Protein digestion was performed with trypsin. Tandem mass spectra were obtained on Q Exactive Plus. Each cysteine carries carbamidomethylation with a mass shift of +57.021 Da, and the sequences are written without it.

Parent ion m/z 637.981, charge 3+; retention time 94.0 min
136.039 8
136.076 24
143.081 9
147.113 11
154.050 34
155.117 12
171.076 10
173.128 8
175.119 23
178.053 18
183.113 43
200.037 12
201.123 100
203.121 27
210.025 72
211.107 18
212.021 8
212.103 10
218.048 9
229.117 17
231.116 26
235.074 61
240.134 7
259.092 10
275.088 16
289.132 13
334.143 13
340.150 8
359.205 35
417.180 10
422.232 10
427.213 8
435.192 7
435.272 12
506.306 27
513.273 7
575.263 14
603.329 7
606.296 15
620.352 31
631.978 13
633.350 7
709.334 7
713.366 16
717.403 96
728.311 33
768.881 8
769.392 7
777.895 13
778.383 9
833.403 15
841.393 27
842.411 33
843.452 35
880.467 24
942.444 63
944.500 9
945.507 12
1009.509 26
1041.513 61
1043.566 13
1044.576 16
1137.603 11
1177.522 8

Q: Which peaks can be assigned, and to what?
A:
| m/z | ion |
|---|---|
| 136.076 | immonium Y |
| 175.119 | y1 |
| 201.123 | a2 |
| 211.107 | b2-H2O |
| 212.103 | internal PN |
| 229.117 | b2 |
| 259.092 | internal EE |
| 289.132 | internal CK |
| 340.150 | b3-H2O |
| 359.205 | y6++ |
| 435.272 | y3 |
| 506.306 | y4 |
| 603.329 | y5-NH3 |
| 620.352 | y5 |
| 631.978 | parent-H2O+++ |
| 633.350 | y10++ |
| 713.366 | y11++ |
| 717.403 | y6 |
| 768.881 | y12-H2O++ |
| 777.895 | y12++ |
| 833.403 | y13-H2O++ |
| 842.411 | y13++ |
| 880.467 | y7 |
| 1009.509 | y8 |
| 1137.603 | y9 |
| 1177.522 | b9-H2O |

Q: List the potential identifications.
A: EVEECKKEYPNAFIR (confident)

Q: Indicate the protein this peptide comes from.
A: Ribulose bisphosphate carboxylase small subunit 1A, chloroplastic (RBCS-1A, P10795), residues 141 to 155.

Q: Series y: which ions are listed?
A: y1, y3, y4, y5, y6, y7, y8, y9, y10, y11, y12 and y13.

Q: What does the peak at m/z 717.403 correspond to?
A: The peak at m/z 717.403 is the ion y6, which here means the last 6 residues (PNAFIR), charge 1+.